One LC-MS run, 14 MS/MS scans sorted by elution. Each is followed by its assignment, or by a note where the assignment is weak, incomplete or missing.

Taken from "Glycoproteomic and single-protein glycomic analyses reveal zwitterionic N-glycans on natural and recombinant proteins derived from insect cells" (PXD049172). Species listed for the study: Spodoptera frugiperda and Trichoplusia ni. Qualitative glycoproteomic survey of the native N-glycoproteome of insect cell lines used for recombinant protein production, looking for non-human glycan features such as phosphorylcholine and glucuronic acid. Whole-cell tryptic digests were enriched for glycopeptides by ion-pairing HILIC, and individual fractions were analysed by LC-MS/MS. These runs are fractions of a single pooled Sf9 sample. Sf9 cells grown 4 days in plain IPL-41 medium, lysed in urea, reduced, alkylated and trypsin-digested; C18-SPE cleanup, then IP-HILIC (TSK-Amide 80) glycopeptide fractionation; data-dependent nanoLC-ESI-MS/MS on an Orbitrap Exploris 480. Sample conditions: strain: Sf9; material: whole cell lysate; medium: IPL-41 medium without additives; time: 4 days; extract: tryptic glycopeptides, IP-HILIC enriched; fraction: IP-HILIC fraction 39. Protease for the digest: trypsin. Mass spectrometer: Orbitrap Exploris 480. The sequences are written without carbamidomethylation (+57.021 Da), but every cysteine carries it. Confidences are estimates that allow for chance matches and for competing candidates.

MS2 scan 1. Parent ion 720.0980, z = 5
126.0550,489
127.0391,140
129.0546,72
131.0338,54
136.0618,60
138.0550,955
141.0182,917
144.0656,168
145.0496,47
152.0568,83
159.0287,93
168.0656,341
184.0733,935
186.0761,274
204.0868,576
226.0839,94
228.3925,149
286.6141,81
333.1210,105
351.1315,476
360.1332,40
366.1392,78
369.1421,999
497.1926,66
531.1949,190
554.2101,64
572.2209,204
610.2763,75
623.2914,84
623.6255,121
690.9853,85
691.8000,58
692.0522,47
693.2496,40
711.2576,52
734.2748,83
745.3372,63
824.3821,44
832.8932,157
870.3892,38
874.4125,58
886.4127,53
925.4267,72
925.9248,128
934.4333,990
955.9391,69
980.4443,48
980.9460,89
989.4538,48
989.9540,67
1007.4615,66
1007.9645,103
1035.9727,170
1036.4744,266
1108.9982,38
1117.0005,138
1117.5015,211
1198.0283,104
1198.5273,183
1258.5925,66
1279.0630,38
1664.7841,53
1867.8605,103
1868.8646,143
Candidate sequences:
#1 CAQHISFSSRN[Glycan:HexNAc4Hex6Fuc1]ETK isolated at M+1 (fairly high, 90%)
Ion assignments: [(138.0550, "HexNAc fragment"), (144.0656, "HexNAc fragment"), (168.0656, "HexNAc-2H2O"), (186.0761, "HexNAc-H2O"), (204.0868, "HexNAc"), (360.1332, "b3"), (366.1392, "HexHexNAc"), (497.1926, "b4"), (610.2763, "b5"), (623.2914, "Y1+++"), (623.6255, "Y1+++ isotope"), (690.9853, "Y2+++"), (832.8932, "Y0++"), (934.4333, "Y1++"), (1007.4615, "Y1+Fuc++"), (1007.9645, "Y1+Fuc++ isotope"), (1035.9727, "Y2++"), (1036.4744, "Y2++ isotope"), (1108.9982, "Y2+Fuc++"), (1117.0005, "Y3++"), (1117.5015, "Y3++ isotope"), (1198.0283, "Y4++"), (1198.5273, "Y4++ isotope"), (1279.0630, "Y5++"), (1664.7841, "Y0"), (1867.8605, "Y1"), (1868.8646, "Y1 isotope")]

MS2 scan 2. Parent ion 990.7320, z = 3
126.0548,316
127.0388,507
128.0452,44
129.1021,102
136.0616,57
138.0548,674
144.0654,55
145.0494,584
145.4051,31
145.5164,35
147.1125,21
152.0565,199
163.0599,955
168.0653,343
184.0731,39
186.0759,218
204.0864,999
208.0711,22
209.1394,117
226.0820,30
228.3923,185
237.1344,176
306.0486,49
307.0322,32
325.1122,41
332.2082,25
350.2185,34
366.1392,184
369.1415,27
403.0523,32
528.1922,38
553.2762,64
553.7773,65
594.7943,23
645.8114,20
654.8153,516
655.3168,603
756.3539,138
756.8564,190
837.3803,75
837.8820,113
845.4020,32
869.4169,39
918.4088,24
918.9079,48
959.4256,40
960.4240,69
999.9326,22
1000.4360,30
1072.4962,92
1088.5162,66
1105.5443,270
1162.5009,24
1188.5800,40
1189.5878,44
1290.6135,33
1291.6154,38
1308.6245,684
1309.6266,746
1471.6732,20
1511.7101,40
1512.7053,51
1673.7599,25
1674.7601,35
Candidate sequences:
#1 HVICTSFN[Glycan:HexNAc2Hex9]K (fairly high, 90%)
Ion assignments: [(129.1021, "y1-H2O"), (138.0548, "HexNAc fragment"), (144.0654, "HexNAc fragment"), (147.1125, "y1"), (168.0653, "HexNAc-2H2O"), (186.0759, "HexNAc-H2O"), (204.0864, "HexNAc"), (209.1394, "a2"), (237.1344, "b2"), (332.2082, "b3-H2O"), (350.2185, "b3"), (366.1392, "HexHexNAc"), (528.1922, "Hex2HexNAc"), (553.2762, "Y0++"), (553.7773, "Y0++ isotope"), (654.8153, "Y1++"), (655.3168, "Y1++ isotope"), (756.3539, "Y2++"), (756.8564, "Y2++ isotope"), (837.3803, "Y3++"), (837.8820, "Y3++ isotope"), (845.4020, "b7"), (869.4169, "y7"), (918.4088, "Y4++"), (918.9079, "Y4++ isotope"), (1105.5443, "Y0"), (1308.6245, "Y1"), (1309.6266, "Y1 isotope"), (1511.7101, "Y2"), (1512.7053, "Y2 isotope"), (1673.7599, "Y3"), (1674.7601, "Y3 isotope")]

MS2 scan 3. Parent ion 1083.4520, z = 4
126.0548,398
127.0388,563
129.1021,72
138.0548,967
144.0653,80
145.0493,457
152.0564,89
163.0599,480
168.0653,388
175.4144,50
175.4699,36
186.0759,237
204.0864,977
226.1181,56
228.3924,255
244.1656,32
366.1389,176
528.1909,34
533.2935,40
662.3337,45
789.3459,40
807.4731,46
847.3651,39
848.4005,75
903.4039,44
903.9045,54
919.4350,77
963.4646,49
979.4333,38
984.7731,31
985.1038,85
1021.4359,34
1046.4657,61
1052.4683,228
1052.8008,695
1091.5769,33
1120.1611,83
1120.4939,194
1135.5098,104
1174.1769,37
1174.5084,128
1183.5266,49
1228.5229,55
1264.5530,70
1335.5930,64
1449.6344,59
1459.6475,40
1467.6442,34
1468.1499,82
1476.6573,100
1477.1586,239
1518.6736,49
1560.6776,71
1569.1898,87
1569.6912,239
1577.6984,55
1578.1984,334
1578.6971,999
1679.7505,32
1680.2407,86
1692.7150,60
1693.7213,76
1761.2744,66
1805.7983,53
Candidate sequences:
#1 ESEN[Glycan:HexNAc2Hex6]KTEETVIDQNAESEAGEEKEEK (fairly high, 90%)
Ion assignments: [(129.1021, "y1-H2O"), (138.0548, "HexNAc fragment"), (144.0653, "HexNAc fragment"), (168.0653, "HexNAc-2H2O"), (186.0759, "HexNAc-H2O"), (204.0864, "HexNAc"), (366.1389, "HexHexNAc"), (528.1909, "Hex2HexNAc"), (533.2935, "y4"), (662.3337, "y5"), (789.3459, "y14++"), (848.4005, "y7"), (903.4039, "y16++"), (903.9045, "y16++ isotope"), (919.4350, "y8"), (984.7731, "Y0+++"), (985.1038, "Y0+++ isotope"), (1052.4683, "Y1+++"), (1052.8008, "Y1+++ isotope"), (1120.1611, "Y2+++"), (1120.4939, "Y2+++ isotope"), (1135.5098, "y10"), (1174.1769, "Y3+++"), (1174.5084, "y21-NH3++"), (1264.5530, "y11"), (1335.5930, "y12"), (1449.6344, "y13"), (1476.6573, "Y0++"), (1477.1586, "Y0++ isotope"), (1560.6776, "y14-NH3"), (1577.6984, "y14"), (1578.1984, "Y1++"), (1578.6971, "Y1++ isotope"), (1679.7505, "Y2++"), (1680.2407, "Y2++ isotope"), (1692.7150, "y15"), (1693.7213, "y15 isotope"), (1805.7983, "y16")]

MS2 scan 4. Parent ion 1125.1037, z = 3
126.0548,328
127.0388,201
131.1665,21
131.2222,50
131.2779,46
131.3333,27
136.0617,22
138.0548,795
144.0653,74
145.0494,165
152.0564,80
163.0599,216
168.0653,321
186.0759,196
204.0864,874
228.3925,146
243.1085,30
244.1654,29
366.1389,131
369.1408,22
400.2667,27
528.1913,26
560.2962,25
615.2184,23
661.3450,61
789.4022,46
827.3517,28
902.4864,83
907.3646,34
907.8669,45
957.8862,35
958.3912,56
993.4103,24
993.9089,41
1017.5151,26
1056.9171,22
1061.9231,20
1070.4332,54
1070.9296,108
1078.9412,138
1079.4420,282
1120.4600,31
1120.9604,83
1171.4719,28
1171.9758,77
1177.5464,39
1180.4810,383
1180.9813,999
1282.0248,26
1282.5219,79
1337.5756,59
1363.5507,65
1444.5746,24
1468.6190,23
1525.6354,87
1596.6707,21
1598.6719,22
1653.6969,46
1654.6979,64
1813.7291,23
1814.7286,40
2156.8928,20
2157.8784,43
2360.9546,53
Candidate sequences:
#1 GN[Glycan:HexNAc2Hex5]ATCGAGMCCDLQTCRPK (fairly high, 90%)
Ion assignments: [(138.0548, "HexNAc fragment"), (144.0653, "HexNAc fragment"), (168.0653, "HexNAc-2H2O"), (186.0759, "HexNAc-H2O"), (204.0864, "HexNAc"), (243.1085, "b3"), (244.1654, "y2"), (366.1389, "HexHexNAc"), (400.2667, "y3"), (528.1913, "Hex2HexNAc"), (560.2962, "y4"), (615.2184, "b7-NH3"), (661.3450, "y5"), (789.4022, "y6"), (827.3517, "y14++"), (902.4864, "y7"), (907.3646, "y15++"), (907.8669, "y15++ isotope"), (957.8862, "y16++"), (958.3912, "y16++ isotope"), (993.4103, "y17++"), (993.9089, "y17++ isotope"), (1017.5151, "y8"), (1078.9412, "Y0++"), (1079.4420, "Y0++ isotope"), (1177.5464, "y9"), (1180.4810, "Y1++"), (1180.9813, "Y1++ isotope"), (1282.0248, "Y2++"), (1337.5756, "y10"), (1468.6190, "y11"), (1525.6354, "y12"), (1596.6707, "y13"), (1653.6969, "y14"), (1654.6979, "y14 isotope"), (1813.7291, "y15"), (1814.7286, "y15 isotope"), (2156.8928, "Y0"), (2157.8784, "Y0 isotope")]

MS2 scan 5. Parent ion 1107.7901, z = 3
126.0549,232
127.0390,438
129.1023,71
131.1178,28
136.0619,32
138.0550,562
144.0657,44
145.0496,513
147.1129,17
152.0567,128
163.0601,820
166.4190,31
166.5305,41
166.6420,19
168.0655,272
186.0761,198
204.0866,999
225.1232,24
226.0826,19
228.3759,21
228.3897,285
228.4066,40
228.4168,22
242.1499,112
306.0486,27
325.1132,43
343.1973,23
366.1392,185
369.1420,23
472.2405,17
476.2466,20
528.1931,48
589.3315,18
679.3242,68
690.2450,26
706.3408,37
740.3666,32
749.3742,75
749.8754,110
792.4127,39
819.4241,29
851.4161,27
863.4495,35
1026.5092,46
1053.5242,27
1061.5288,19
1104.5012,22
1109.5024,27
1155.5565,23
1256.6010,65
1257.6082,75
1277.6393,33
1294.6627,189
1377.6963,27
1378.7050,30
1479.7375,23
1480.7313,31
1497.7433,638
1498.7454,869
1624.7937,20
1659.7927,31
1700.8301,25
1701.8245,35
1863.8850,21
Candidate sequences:
#1 IQTEYAIGN[Glycan:HexNAc2Hex10]ASK (fairly high, 90%)
Ion assignments: [(129.1023, "y1-H2O"), (138.0550, "HexNAc fragment"), (144.0657, "HexNAc fragment"), (147.1129, "y1"), (168.0655, "HexNAc-2H2O"), (186.0761, "HexNAc-H2O"), (204.0866, "HexNAc"), (225.1232, "b2-NH3"), (242.1499, "b2"), (343.1973, "b3"), (366.1392, "HexHexNAc"), (472.2405, "b4"), (476.2466, "y5"), (528.1931, "Hex2HexNAc"), (589.3315, "y6"), (706.3408, "b6"), (749.3742, "Y1++"), (749.8754, "Y1++ isotope"), (819.4241, "b7"), (1053.5242, "y10"), (1061.5288, "b10"), (1294.6627, "Y0"), (1497.7433, "Y1"), (1498.7454, "Y1 isotope"), (1700.8301, "Y2"), (1701.8245, "Y2 isotope")]

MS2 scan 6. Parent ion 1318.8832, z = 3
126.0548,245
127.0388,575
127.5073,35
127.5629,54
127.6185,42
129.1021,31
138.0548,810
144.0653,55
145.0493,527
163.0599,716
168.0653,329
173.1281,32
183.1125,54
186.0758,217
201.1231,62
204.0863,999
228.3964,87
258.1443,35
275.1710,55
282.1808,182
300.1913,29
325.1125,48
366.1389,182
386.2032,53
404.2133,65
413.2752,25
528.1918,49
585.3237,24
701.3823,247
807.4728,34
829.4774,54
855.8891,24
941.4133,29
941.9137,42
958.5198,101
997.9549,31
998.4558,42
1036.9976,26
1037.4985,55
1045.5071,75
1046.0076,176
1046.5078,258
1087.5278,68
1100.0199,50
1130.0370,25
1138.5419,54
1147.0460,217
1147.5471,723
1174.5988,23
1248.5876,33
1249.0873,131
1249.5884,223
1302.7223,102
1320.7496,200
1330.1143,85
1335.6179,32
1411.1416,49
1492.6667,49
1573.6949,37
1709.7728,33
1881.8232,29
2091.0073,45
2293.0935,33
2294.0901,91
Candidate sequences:
#1 VTVLGDGN[Glycan:HexNAc2Hex9]CTDEKPTVEQK (fairly high, 90%)
From protein: Hemolin (LOC118275461, A0A9R0EXC1)
Ion assignments: [(129.1021, "y1-H2O"), (138.0548, "HexNAc fragment"), (144.0653, "HexNAc fragment"), (168.0653, "HexNAc-2H2O"), (173.1281, "a2"), (183.1125, "b2-H2O"), (186.0758, "HexNAc-H2O"), (201.1231, "b2"), (204.0863, "HexNAc"), (258.1443, "y2-NH3"), (275.1710, "y2"), (282.1808, "b3-H2O"), (300.1913, "b3"), (366.1389, "HexHexNAc"), (386.2032, "y3-H2O"), (404.2133, "y3"), (413.2752, "b4"), (528.1918, "Hex2HexNAc"), (585.3237, "b6"), (701.3823, "y6"), (829.4774, "y7"), (958.5198, "y8"), (1045.5071, "Y0++"), (1046.0076, "Y0++ isotope"), (1046.5078, "Y0++ 2nd isotope"), (1147.0460, "Y1++"), (1174.5988, "y10"), (1248.5876, "Y2++"), (2293.0935, "Y1")]

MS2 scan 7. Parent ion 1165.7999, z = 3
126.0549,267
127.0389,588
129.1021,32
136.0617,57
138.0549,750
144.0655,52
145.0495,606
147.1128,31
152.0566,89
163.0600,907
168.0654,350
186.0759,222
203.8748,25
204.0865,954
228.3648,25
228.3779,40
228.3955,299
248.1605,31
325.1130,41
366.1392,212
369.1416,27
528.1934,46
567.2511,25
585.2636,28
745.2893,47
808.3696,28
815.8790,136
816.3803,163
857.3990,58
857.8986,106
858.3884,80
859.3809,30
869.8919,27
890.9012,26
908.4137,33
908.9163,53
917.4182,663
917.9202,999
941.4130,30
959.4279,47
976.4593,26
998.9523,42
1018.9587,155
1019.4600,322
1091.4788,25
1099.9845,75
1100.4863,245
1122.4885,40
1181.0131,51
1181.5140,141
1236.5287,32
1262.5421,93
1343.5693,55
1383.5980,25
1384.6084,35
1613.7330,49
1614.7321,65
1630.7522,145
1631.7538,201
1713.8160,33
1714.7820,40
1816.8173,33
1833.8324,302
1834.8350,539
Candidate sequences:
#1 TSTASHCLTYN[Glycan:HexNAc2Hex9]FTK (fairly high, 90%)
Ion assignments: [(129.1021, "y1-H2O"), (138.0549, "HexNAc fragment"), (144.0655, "HexNAc fragment"), (147.1128, "y1"), (168.0654, "HexNAc-2H2O"), (186.0759, "HexNAc-H2O"), (204.0865, "HexNAc"), (248.1605, "y2"), (366.1392, "HexHexNAc"), (528.1934, "Hex2HexNAc"), (567.2511, "b6-H2O"), (585.2636, "b6"), (745.2893, "b7"), (815.8790, "Y0++"), (816.3803, "Y0++ isotope"), (917.4182, "Y1++"), (917.9202, "Y1++ isotope"), (941.4130, "b9-H2O"), (959.4279, "b9"), (1018.9587, "Y2++"), (1019.4600, "Y2++ isotope"), (1099.9845, "Y3++"), (1122.4885, "b10"), (1181.0131, "Y4++"), (1181.5140, "Y4++ isotope"), (1236.5287, "b11"), (1383.5980, "b12"), (1384.6084, "b12 isotope"), (1630.7522, "Y0"), (1631.7538, "Y0 isotope"), (1833.8324, "Y1"), (1834.8350, "Y1 isotope")]

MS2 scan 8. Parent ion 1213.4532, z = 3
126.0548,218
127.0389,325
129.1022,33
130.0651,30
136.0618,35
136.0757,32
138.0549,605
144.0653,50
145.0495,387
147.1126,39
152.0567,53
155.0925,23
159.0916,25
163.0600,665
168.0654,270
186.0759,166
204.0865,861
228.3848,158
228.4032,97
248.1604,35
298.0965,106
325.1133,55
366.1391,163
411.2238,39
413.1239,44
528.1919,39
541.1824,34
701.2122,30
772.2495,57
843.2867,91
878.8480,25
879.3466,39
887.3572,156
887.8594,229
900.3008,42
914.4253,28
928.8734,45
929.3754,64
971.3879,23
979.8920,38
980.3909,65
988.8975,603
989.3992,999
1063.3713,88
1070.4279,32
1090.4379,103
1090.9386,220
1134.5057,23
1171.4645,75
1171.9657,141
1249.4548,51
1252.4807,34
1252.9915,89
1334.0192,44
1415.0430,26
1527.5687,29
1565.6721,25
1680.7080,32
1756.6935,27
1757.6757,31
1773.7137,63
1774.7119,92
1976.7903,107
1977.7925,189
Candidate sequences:
#1 HCDQCAAGYWN[Glycan:HexNAc2Hex9]YTK (fairly high, 90%)
Ion assignments: [(129.1022, "y1-H2O"), (136.0757, "Y immonium"), (138.0549, "HexNAc fragment"), (144.0653, "HexNAc fragment"), (147.1126, "y1"), (159.0916, "W immonium"), (168.0654, "HexNAc-2H2O"), (186.0759, "HexNAc-H2O"), (204.0865, "HexNAc"), (248.1604, "y2"), (298.0965, "b2"), (366.1391, "HexHexNAc"), (411.2238, "y3"), (413.1239, "b3"), (528.1919, "Hex2HexNAc"), (541.1824, "b4"), (701.2122, "b5"), (772.2495, "b6"), (843.2867, "b7"), (887.3572, "Y0++"), (887.8594, "Y0++ isotope"), (900.3008, "b8"), (988.8975, "Y1++"), (989.3992, "Y1++ isotope"), (1063.3713, "b9"), (1090.4379, "Y2++"), (1090.9386, "Y2++ isotope"), (1171.4645, "Y3++"), (1171.9657, "Y3++ isotope"), (1249.4548, "b10"), (1252.4807, "Y4++"), (1252.9915, "Y4++ isotope"), (1773.7137, "Y0"), (1774.7119, "Y0 isotope"), (1976.7903, "Y1"), (1977.7925, "Y1 isotope")]

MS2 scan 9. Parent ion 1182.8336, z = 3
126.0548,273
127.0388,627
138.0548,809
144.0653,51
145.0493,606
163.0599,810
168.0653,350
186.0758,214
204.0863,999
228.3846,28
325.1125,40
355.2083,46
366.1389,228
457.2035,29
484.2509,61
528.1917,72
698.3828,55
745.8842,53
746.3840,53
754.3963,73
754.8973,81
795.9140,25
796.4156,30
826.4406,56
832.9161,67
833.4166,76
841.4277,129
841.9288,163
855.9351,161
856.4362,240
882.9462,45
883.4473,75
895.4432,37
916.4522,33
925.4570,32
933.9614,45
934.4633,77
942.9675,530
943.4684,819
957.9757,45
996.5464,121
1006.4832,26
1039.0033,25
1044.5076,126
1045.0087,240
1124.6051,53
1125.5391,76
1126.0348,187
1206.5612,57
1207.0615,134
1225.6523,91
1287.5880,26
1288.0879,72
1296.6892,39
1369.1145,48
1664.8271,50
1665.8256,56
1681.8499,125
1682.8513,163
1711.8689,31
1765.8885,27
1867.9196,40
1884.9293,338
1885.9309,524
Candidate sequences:
#1 SSPN[Glycan:HexNAc2Hex9]ATQGLQTIEHAK (fairly high, 90%)
Ion assignments: [(138.0548, "HexNAc fragment"), (144.0653, "HexNAc fragment"), (168.0653, "HexNAc-2H2O"), (186.0758, "HexNAc-H2O"), (204.0863, "HexNAc"), (355.2083, "y3"), (366.1389, "HexHexNAc"), (457.2035, "b5"), (484.2509, "y4"), (528.1917, "Hex2HexNAc"), (698.3828, "y6"), (745.8842, "y14-NH3++"), (746.3840, "y14-NH3++ isotope"), (754.3963, "y14++"), (754.8973, "y14++ isotope"), (826.4406, "y7"), (841.4277, "Y0++"), (841.9288, "Y0++ isotope"), (942.9675, "Y1++"), (943.4684, "Y1++ isotope"), (996.5464, "y9"), (1044.5076, "Y2++"), (1045.0087, "Y2++ isotope"), (1124.6051, "y10"), (1125.5391, "Y3++"), (1126.0348, "Y3++ isotope"), (1206.5612, "Y4++"), (1207.0615, "Y4++ isotope"), (1225.6523, "y11"), (1287.5880, "Y5++"), (1288.0879, "Y5++ isotope"), (1296.6892, "y12"), (1681.8499, "Y0"), (1682.8513, "Y0 isotope"), (1884.9293, "Y1"), (1885.9309, "Y1 isotope")]

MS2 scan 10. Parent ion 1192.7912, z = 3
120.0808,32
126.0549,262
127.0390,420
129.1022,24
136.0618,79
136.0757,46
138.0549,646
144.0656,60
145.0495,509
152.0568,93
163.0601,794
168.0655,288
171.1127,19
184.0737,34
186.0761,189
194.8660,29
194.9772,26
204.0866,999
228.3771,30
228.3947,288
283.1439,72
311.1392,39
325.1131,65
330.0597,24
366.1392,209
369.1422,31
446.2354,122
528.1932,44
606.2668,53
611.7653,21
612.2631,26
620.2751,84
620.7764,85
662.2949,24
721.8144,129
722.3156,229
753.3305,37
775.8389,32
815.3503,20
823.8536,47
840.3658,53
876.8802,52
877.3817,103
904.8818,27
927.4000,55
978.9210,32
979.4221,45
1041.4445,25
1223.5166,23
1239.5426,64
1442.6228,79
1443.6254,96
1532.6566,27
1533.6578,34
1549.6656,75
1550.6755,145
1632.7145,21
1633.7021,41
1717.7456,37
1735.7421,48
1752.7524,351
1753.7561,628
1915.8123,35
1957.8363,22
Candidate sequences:
#1 YFPTN[Glycan:HexNAc2Hex10]SSFCPSSR (fairly high, 90%)
Ion assignments: [(120.0808, "F immonium"), (136.0757, "Y immonium"), (138.0549, "HexNAc fragment"), (144.0656, "HexNAc fragment"), (168.0655, "HexNAc-2H2O"), (186.0761, "HexNAc-H2O"), (204.0866, "HexNAc"), (283.1439, "a2"), (311.1392, "b2"), (366.1392, "HexHexNAc"), (446.2354, "y4"), (528.1932, "Hex2HexNAc"), (606.2668, "y5"), (611.7653, "y11-NH3++"), (612.2631, "y11-NH3++ isotope"), (620.2751, "y11++"), (620.7764, "y11++ isotope"), (753.3305, "y6"), (840.3658, "y7"), (876.8802, "Y1++"), (877.3817, "Y1++ isotope"), (927.4000, "y8"), (1041.4445, "y9"), (1239.5426, "y11"), (1549.6656, "Y0"), (1752.7524, "Y1"), (1753.7561, "Y1 isotope")]

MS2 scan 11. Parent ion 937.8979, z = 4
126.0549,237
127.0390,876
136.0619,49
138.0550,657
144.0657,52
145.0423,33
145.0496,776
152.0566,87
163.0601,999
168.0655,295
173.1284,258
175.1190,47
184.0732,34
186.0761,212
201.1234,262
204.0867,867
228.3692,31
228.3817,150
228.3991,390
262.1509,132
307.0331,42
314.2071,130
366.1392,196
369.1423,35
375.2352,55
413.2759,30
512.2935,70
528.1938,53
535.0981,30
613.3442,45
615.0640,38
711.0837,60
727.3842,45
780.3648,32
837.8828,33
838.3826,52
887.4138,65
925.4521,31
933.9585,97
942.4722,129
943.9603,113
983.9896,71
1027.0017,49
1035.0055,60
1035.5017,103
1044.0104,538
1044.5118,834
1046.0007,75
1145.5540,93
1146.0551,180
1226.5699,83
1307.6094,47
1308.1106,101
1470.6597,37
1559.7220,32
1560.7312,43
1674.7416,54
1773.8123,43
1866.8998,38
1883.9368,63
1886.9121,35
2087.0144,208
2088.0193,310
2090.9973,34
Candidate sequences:
#1 TVIVDNNTWNNTHISR with an N-glycan of composition HexNAc2Hex9 (+1864.634 Da) (unlocalised) (fairly high, 90%)
Ion assignments: [(138.0550, "HexNAc fragment"), (144.0657, "HexNAc fragment"), (168.0655, "HexNAc-2H2O"), (173.1284, "a2"), (175.1190, "y1"), (186.0761, "HexNAc-H2O"), (201.1234, "b2"), (204.0867, "HexNAc"), (262.1509, "y2"), (314.2071, "b3"), (366.1392, "HexHexNAc"), (375.2352, "y3"), (413.2759, "b4"), (512.2935, "y4"), (528.1938, "Hex2HexNAc"), (613.3442, "y5"), (727.3842, "y6"), (942.4722, "Y0++"), (1044.0104, "Y1++"), (1044.5118, "Y1++ isotope"), (1145.5540, "Y2++"), (1146.0551, "Y2++ isotope"), (1226.5699, "Y3++"), (1307.6094, "Y4++"), (1308.1106, "Y4++ isotope"), (1883.9368, "Y0"), (2087.0144, "Y1"), (2088.0193, "Y1 isotope")]

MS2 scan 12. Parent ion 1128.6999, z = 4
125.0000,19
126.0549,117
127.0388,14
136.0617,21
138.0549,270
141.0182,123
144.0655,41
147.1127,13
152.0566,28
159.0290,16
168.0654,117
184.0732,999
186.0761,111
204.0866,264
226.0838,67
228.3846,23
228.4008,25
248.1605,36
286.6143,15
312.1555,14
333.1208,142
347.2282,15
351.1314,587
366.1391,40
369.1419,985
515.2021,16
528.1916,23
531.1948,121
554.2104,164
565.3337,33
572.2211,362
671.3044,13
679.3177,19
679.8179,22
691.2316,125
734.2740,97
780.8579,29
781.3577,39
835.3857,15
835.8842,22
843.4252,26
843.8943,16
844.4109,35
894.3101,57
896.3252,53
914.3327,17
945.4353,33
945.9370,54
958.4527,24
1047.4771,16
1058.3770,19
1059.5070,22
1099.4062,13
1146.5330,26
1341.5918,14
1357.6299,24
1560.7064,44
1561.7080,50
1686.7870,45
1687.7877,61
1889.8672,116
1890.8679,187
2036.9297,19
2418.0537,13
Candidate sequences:
#1 LTDPN[Glycan:HexNAc6Hex9Fuc1]STDYDFAVTK isolated at M+2 (fairly high, 90%)
From protein: Facilitated trehalose transporter Tret1 isoform X1 (LOC118272416, A0A9R0D8W4)
Ion assignments: [(138.0549, "HexNAc fragment"), (144.0655, "HexNAc fragment"), (147.1127, "y1"), (168.0654, "HexNAc-2H2O"), (186.0761, "HexNAc-H2O"), (204.0866, "HexNAc"), (248.1605, "y2"), (312.1555, "b3-H2O"), (347.2282, "y3"), (366.1391, "HexHexNAc"), (528.1916, "Hex2HexNAc"), (565.3337, "y5"), (679.3177, "y12++"), (679.8179, "y12++ isotope"), (843.4252, "y7"), (843.8943, "Y0++"), (945.4353, "Y1++"), (945.9370, "Y1++ isotope"), (958.4527, "y8"), (1059.5070, "y9"), (1146.5330, "y10"), (1357.6299, "y12"), (1686.7870, "Y0"), (1687.7877, "Y0 isotope"), (1889.8672, "Y1"), (1890.8679, "Y1 isotope")]

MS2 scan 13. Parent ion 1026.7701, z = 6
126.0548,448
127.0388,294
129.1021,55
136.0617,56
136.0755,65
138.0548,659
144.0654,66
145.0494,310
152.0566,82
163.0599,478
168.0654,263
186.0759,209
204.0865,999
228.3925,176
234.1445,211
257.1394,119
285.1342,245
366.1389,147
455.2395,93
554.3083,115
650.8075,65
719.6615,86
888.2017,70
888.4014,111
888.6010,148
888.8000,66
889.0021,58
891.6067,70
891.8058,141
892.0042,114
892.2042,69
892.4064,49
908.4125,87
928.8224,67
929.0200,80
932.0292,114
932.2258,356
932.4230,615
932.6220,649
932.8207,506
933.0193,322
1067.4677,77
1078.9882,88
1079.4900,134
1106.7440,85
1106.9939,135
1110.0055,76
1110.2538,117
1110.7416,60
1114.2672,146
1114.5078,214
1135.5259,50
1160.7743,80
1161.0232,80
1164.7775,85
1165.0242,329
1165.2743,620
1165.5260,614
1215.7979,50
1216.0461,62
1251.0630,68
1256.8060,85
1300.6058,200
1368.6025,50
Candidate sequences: no reliable match

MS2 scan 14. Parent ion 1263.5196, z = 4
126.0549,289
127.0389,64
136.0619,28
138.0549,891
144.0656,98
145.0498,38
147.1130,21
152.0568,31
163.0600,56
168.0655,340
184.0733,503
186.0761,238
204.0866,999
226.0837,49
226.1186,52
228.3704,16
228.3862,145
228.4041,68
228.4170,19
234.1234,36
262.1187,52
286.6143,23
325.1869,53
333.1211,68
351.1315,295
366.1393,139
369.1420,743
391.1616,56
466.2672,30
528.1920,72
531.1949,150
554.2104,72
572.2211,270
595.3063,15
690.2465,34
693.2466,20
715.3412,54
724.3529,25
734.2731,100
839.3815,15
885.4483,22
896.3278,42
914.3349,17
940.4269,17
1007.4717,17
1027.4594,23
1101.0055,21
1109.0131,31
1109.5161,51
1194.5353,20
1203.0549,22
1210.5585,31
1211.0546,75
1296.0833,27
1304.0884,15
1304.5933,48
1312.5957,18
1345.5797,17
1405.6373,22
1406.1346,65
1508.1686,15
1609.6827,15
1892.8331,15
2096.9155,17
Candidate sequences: unassigned